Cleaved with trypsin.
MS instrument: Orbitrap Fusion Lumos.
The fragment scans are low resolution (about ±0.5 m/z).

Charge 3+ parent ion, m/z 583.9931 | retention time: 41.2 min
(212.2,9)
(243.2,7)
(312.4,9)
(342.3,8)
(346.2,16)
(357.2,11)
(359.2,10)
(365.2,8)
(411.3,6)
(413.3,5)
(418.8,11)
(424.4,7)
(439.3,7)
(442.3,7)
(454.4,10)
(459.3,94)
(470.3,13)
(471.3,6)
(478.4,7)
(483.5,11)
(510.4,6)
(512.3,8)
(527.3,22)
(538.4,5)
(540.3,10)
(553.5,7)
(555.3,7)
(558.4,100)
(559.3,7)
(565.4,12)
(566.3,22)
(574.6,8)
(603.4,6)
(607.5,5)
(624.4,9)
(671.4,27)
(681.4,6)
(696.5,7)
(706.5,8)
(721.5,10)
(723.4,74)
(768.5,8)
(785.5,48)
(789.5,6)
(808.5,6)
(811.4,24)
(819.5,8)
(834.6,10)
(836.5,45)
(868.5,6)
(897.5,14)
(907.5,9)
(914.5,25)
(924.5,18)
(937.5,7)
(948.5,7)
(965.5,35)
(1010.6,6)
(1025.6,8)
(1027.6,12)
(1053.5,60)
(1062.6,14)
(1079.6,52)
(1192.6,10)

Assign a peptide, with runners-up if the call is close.
NPFPAPVLENLVLNGR
Certainty: 99%
Other candidates: none

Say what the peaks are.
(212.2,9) b2+
(243.2,7) n/a
(312.4,9) n/a
(342.3,8) n/a
(346.2,16) y3+
(357.2,11) n/a
(359.2,10) b3+
(365.2,8) n/a
(411.3,6) n/a
(413.3,5) n/a
(418.8,11) b8++
(424.4,7) n/a
(439.3,7) b4-NH3+
(442.3,7) y4-NH3+
(454.4,10) n/a
(459.3,94) y4+
(470.3,13) n/a
(471.3,6) n/a
(478.4,7) n/a
(483.5,11) b9++
(510.4,6) b5-NH3+
(512.3,8) n/a
(527.3,22) b5+
(538.4,5) n/a
(540.3,10) b10++ or y5-H2O+
(553.5,7) n/a
(555.3,7) n/a
(558.4,100) y5+
(559.3,7) y5+ M+1
(565.4,12) n/a
(566.3,22) n/a
(574.6,8) n/a
(603.4,6) y11-H2O++
(607.5,5) n/a
(624.4,9) b6+
(671.4,27) y6+
(681.4,6) n/a
(696.5,7) y13++
(706.5,8) b7-NH3+
(721.5,10) n/a
(723.4,74) b7+
(768.5,8) y7-NH3+
(785.5,48) y7+
(789.5,6) n/a
(808.5,6) n/a
(811.4,24) n/a
(819.5,8) b8-NH3+
(834.6,10) n/a
(836.5,45) b8+
(868.5,6) n/a
(897.5,14) y8-NH3+
(907.5,9) n/a
(914.5,25) y8+
(924.5,18) n/a
(937.5,7) n/a
(948.5,7) b9-NH3+
(965.5,35) b9+
(1010.6,6) y9-NH3+
(1025.6,8) n/a
(1027.6,12) y9+
(1053.5,60) n/a
(1062.6,14) b10-NH3+
(1079.6,52) b10+
(1192.6,10) b11+

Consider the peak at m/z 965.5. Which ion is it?
The peak at m/z 965.5 is assigned to b9+, which represents the first 9 residues (NPFPAPVLE), charge 1+.

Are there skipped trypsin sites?
Missed cleavages: none.

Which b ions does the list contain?
b2, b3, b5, b6, b7, b8, b9, b10 and b11.